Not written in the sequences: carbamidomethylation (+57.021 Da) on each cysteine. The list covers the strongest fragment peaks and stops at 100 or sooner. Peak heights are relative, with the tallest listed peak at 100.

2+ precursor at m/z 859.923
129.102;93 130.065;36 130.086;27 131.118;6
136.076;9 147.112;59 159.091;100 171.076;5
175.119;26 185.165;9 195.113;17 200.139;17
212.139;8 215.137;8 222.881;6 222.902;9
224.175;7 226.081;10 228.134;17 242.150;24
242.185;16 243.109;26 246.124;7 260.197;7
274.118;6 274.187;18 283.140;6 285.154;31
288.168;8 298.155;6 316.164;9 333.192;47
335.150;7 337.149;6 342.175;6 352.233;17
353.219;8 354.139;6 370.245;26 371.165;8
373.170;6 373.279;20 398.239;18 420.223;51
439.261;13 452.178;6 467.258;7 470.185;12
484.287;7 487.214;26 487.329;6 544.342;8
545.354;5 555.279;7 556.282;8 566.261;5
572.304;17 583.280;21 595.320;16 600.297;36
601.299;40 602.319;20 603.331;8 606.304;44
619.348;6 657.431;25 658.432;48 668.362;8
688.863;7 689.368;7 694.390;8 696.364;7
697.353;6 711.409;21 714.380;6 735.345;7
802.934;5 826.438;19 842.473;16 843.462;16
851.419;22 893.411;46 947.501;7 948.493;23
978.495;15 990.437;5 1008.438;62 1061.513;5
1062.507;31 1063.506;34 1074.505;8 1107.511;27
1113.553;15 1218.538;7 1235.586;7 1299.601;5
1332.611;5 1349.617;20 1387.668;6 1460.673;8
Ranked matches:
* KLQNQVN[Deamidated]GTEWSWK: 99%
Calculated monoisotopic mass: 1717.8424 Da | Bond coverage: 11 of 13 | Species: Mus musculus | Measured neutral mass: 1717.831 Da | Order taken from the database: K1-L2, G8-T9
Marked peaks: 159.09 -> W immonium | 129.10 -> y1-H2O | 1008.44 -> y8 | 147.11 -> y1 | 420.22 -> y3 | 333.19 -> y2 | 893.41 -> y7 | 606.30 -> y4 | 130.09 -> y1-NH3 | 1107.51 -> y9 | 370.25 -> b3 | 243.11 -> internal-QN | 242.15 -> internal-LQ | 851.42 -> prec-NH3++ | 711.41 -> b6 | 1349.62 -> y11 | 826.44 -> b7 | 200.14 -> internal-QV-CO | 352.23 -> b3-H2O | 228.13 -> internal-QV | 242.19 -> b2 | 595.32 -> b5-NH3 | 1113.55 -> b10 | 316.16 -> y2-NH3 | 694.39 -> b6-NH3 | 371.17 -> internal-QNQ | 353.22 -> b3-NH3 | 467.26 -> b4-NH3 | 224.18 -> b2-H2O | 246.12 -> internal-WS-CO | 1218.54 -> y10-NH3 | 735.35 -> y5 | 484.29 -> b4 | 274.12 -> internal-WS | 373.17 -> internal-VN[Deamidated]GT | 342.18 -> internal-NQV | 990.44 -> y8-H2O

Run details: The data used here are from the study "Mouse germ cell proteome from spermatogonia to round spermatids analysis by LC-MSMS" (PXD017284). Sample source (organism): Mus musculus. Recorded for this sample: material: male germ cells; fraction: fraction 3. Digestion: trypsin. Recorded with HCD fragmentation (instrument: Q Exactive HF).